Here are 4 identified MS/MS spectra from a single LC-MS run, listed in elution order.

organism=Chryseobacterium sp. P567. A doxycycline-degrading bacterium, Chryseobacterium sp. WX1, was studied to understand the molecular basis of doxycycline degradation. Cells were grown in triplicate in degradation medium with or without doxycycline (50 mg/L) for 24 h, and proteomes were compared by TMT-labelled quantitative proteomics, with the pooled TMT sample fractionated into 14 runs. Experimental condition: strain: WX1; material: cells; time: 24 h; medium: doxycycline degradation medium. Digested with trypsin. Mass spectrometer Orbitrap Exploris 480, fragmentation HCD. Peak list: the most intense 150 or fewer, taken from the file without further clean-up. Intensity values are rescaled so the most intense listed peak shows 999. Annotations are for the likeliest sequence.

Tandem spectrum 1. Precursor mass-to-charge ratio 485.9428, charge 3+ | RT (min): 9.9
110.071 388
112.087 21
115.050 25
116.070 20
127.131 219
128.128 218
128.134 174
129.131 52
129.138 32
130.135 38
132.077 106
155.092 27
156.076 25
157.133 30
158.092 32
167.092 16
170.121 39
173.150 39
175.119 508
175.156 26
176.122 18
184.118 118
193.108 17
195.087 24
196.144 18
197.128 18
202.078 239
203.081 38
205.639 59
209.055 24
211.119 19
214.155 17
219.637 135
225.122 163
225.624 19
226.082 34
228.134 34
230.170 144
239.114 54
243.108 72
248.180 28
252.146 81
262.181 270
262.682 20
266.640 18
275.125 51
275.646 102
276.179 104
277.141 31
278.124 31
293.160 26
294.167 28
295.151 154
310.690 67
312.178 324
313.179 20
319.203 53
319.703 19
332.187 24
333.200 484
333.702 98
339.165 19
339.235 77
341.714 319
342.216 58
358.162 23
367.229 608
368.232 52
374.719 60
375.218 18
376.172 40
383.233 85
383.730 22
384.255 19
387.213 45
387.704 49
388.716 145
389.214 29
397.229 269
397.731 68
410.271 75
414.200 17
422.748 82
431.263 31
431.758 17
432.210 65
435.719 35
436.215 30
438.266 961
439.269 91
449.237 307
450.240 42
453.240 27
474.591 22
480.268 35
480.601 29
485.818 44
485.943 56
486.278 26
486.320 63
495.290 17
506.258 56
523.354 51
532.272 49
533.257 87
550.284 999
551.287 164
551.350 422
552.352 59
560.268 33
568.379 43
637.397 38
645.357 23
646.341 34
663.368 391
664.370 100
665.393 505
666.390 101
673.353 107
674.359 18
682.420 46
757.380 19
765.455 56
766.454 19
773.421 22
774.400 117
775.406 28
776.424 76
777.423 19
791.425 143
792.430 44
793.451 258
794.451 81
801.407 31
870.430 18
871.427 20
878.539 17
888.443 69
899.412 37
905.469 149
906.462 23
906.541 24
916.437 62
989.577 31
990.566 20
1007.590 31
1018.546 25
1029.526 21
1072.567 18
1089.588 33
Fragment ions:
- 175.119: y1
- 312.178: y2
- 449.237: y3
- 225.122: y3^2+
- 550.284: y4
- 275.646: y4^2+
- 663.368: y5
- 332.187: y5^2+
- 791.425: y6
- 905.469: y7
- 453.240: y7^2+
- 1018.546: y8
- 1089.588: y9
- 367.229: b1
- 184.118: b1^2+
- 438.266: b2
- 219.637: b2^2+
- 551.350: b3
- 276.179: b3^2+
- 665.393: b4
- 333.200: b4^2+
- 793.451: b5
- 397.229: b5^2+
- 906.541: b6
- 1007.590: b7
- 158.092: y1-NH3
- 294.167: y2-H2O
- 295.151: y2-NH3
- 432.210: y3-NH3
- 532.272: y4-H2O
- 533.257: y4-NH3
- 266.640: y4-H2O^2+
- 645.357: y5-H2O
- 646.341: y5-NH3
- 773.421: y6-H2O
- 774.400: y6-NH3
- 387.213: y6-H2O^2+
- 387.704: y6-NH3^2+
- 888.443: y7-NH3
- 1072.567: y9-NH3
- 776.424: b5-NH3
- 388.716: b5-NH3^2+
- 989.577: b7-H2O
- 495.290: b7-H2O^2+
- 339.235: a1
- 410.271: a2
- 523.354: a3
- 637.397: a4
- 765.455: a5
- 878.539: a6
- 480.268: p-NH3^3+
- 485.943: p^3+
- 211.119: TH-CO internal
- 228.134: LN internal
- 239.114: TH internal
- 243.108: NQ internal
- 275.125: HH internal
- 358.162: THH-H2O internal
- 376.172: THH internal
- 110.071: H immonium
- 112.087: R-NH3 immonium
- 230.170: cleaved tag
- 127.131: tag reporter
- 128.128: tag reporter
- 128.134: tag reporter
- 129.131: tag reporter
- 129.138: tag reporter
- 130.135: tag reporter
- 176.122: y1 iso1
- 225.624: y3^2+ iso1
- 313.179: y2 iso1
- 333.702: b4^2+ iso1
- 368.232: b1 iso1
- 389.214: b5-NH3^2+ iso1
- 397.731: b5^2+ iso1
- 439.269: b2 iso1
- 450.240: y3 iso1
- 480.601: p-NH3^3+ iso1
- 486.278: p^3+ iso1
- 551.287: y4 iso1
- 552.352: b3 iso1
- 664.370: y5 iso1
- 766.454: a5 iso1
- 775.406: y6-NH3 iso1
- 777.423: b5-NH3 iso1
- 792.430: y6 iso1
- 794.451: b5 iso1
Match: (+229.16)-HALNQITHHR (0.99)
Elemental formula: C60[13C]4H103N22[15N]O16 | Precursor mass error: +0.6 ppm | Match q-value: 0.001

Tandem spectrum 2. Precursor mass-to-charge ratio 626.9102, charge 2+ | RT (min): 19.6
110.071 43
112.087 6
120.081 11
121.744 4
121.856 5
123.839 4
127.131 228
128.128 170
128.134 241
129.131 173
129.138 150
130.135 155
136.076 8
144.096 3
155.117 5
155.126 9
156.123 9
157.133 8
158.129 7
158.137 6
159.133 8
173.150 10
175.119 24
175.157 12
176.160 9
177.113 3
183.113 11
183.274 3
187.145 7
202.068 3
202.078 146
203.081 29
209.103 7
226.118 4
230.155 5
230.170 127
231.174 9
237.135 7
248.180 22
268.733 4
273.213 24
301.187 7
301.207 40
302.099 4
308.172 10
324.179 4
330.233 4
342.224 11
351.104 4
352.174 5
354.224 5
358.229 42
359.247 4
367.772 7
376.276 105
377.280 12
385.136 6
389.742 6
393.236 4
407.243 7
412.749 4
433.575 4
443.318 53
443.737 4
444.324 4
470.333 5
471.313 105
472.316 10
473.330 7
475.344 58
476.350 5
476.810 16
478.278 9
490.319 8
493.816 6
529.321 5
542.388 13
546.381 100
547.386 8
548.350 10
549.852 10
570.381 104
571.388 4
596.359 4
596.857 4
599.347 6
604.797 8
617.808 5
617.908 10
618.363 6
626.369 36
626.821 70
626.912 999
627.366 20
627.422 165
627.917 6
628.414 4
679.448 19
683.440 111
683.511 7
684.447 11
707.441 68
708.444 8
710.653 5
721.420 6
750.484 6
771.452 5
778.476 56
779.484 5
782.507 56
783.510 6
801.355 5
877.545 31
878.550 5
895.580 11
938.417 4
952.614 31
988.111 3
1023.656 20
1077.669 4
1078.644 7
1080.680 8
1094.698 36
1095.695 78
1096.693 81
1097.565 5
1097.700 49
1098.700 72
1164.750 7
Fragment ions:
- 376.276: y1
- 475.344: y2
- 546.381: y3
- 683.440: y4
- 342.224: y4^2+
- 782.507: y5
- 952.614: y7
- 476.810: y7^2+
- 301.207: b1
- 358.229: b2
- 471.313: b3
- 570.381: b4
- 707.441: b5
- 354.224: b5^2+
- 778.476: b6
- 389.742: b6^2+
- 877.545: b7
- 359.247: y1-NH3
- 273.213: a1
- 330.233: a2
- 443.318: a3
- 542.388: a4
- 679.448: a5
- 750.484: a6
- 617.908: p-H2O^2+
- 626.912: p^2+
- 209.103: HA internal
- 237.135: VH internal
- 308.172: VHA internal
- 407.243: GIVH internal
- 110.071: H immonium
- 230.170: cleaved tag
- 127.131: tag reporter
- 128.128: tag reporter
- 128.134: tag reporter
- 129.131: tag reporter
- 129.138: tag reporter
- 130.135: tag reporter
- 231.174: cleaved tag iso1
- 377.280: y1 iso1
- 444.324: a3 iso1
- 472.316: b3 iso1
- 476.350: y2 iso1
- 547.386: y3 iso1
- 571.388: b4 iso1
- 684.447: y4 iso1
- 708.444: b5 iso1
- 779.484: b6 iso1
- 783.510: y5 iso1
- 878.550: b7 iso1
Match: (+229.16)-AGIVHAVK(+229.16) (0.99)
Elemental formula: C52[13C]8H103N13[15N]2O13 | Precursor mass error: -0.8 ppm | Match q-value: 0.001

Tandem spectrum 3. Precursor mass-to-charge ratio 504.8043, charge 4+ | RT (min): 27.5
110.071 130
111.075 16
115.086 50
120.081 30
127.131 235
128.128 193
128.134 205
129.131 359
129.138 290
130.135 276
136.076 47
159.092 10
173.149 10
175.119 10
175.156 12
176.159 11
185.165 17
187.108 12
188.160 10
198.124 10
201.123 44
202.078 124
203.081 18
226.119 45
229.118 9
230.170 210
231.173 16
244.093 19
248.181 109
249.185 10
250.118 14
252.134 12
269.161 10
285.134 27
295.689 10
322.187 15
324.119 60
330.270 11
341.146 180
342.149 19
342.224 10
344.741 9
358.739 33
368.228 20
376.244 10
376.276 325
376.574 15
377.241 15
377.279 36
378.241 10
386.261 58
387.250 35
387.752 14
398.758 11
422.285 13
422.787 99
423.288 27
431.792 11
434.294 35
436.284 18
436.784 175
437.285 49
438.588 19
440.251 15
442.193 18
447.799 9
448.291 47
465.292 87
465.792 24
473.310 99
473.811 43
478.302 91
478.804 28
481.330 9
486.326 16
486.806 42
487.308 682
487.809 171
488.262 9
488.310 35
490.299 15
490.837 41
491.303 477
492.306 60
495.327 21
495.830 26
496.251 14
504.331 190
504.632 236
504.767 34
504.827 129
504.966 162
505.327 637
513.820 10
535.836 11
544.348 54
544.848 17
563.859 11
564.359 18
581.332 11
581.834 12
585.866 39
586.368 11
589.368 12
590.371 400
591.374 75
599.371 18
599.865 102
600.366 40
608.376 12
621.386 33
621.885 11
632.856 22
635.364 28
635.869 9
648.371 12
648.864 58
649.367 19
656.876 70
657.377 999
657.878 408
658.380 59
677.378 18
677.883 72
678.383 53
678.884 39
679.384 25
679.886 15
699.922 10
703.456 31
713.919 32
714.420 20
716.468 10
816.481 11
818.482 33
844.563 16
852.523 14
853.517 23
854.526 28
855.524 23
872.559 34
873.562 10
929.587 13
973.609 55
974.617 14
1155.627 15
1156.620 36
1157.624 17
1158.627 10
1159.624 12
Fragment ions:
- 376.276: y1
- 491.303: y2
- 590.371: y3
- 295.689: y3^2+
- 703.456: y4
- 818.482: y5
- 716.468: b2
- 358.739: b2^2+
- 387.250: b3^2+
- 872.559: b4
- 436.784: b4^2+
- 973.609: b5
- 487.308: b5^2+
- 535.836: b6^2+
- 599.865: b7^2+
- 657.377: b8^2+
- 713.919: b9^2+
- 478.302: b5-H2O^2+
- 648.371: b8-H2O^2+
- 648.864: b8-NH3^2+
- 844.563: a4
- 198.124: PQ-CO internal
- 201.123: VT internal
- 226.119: PQ internal
- 229.118: DI internal
- 244.093: QD internal
- 341.146: PQD internal
- 442.193: TPQD internal
- 230.170: cleaved tag
- 127.131: tag reporter
- 128.128: tag reporter
- 128.134: tag reporter
- 129.131: tag reporter
- 129.138: tag reporter
- 130.135: tag reporter
- 231.173: cleaved tag iso1
- 342.149: PQD internal iso1
- 377.279: y1 iso1
- 387.752: b3^2+ iso1
- 437.285: b4^2+ iso1
- 478.804: b5-H2O^2+ iso1
- 487.809: b5^2+ iso1
- 488.310: b5^2+ iso2
- 492.306: y2 iso1
- 591.374: y3 iso1
- 600.366: b7^2+ iso1
- 649.367: b8-NH3^2+ iso1
- 657.878: b8^2+ iso1
- 658.380: b8^2+ iso2
- 714.420: b9^2+ iso1
- 873.562: b4 iso1
- 974.617: b5 iso1
Match: (+229.16)-K(+229.16)EGVTPQDIVDK(+229.16) (0.99)
Elemental formula: C81[13C]12H157N18[15N]3O27 | Precursor mass error: +0.5 ppm | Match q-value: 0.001

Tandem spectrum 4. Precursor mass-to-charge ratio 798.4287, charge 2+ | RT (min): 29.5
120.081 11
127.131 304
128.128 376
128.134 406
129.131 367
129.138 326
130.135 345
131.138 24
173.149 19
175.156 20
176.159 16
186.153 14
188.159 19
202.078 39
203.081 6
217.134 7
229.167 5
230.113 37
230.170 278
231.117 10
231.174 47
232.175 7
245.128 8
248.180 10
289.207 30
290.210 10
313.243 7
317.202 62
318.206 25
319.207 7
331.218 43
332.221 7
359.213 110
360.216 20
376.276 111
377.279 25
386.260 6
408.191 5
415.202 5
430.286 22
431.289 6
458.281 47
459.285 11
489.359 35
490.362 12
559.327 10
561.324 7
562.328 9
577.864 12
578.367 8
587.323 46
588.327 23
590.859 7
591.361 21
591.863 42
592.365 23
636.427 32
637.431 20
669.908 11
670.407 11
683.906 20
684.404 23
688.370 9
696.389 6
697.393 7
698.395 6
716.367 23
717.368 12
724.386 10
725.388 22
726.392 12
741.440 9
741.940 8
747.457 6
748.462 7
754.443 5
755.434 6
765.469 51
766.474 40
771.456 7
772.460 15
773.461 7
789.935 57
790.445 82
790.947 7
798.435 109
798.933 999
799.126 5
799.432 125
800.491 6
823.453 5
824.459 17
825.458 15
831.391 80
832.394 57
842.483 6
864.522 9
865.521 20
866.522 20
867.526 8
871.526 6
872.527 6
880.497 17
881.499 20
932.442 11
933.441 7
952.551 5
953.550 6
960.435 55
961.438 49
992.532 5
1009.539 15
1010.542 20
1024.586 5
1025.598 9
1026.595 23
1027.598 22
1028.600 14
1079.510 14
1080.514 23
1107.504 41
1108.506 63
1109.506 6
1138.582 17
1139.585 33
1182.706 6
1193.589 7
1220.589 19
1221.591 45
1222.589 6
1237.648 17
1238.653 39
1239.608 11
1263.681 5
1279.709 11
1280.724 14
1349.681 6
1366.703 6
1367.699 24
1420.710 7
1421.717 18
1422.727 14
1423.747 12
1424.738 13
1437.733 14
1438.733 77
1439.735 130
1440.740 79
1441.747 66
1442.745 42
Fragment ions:
- 376.276: y1
- 489.359: y2
- 636.427: y3
- 765.469: y4
- 880.497: y5
- 1009.539: y6
- 1138.582: y7
- 1237.648: y8
- 359.213: b1
- 458.281: b2
- 587.323: b3
- 716.367: b4
- 831.391: b5
- 960.435: b6
- 1107.504: b7
- 1220.589: b8
- 747.457: y4-H2O
- 331.218: a1
- 430.286: a2
- 559.327: a3
- 688.370: a4
- 932.442: a6
- 1079.510: a7
- 798.435: p^2+
- 120.081: F immonium
- 230.170: cleaved tag
- 127.131: tag reporter
- 128.128: tag reporter
- 128.134: tag reporter
- 129.131: tag reporter
- 129.138: tag reporter
- 130.135: tag reporter
- 131.138: tag reporter
- 231.174: cleaved tag iso1
- 232.175: cleaved tag iso2
- 332.221: a1 iso1
- 360.216: b1 iso1
- 377.279: y1 iso1
- 431.289: a2 iso1
- 459.285: b2 iso1
- 490.362: y2 iso1
- 588.327: b3 iso1
- 637.431: y3 iso1
- 717.368: b4 iso1
- 766.474: y4 iso1
- 832.394: b5 iso1
- 933.441: a6 iso1
- 961.438: b6 iso1
Match: (+229.16)-EVEEDEFIK(+229.16) (0.99)
Elemental formula: C66[13C]8H116N12[15N]2O24 | Precursor mass error: -4.2 ppm | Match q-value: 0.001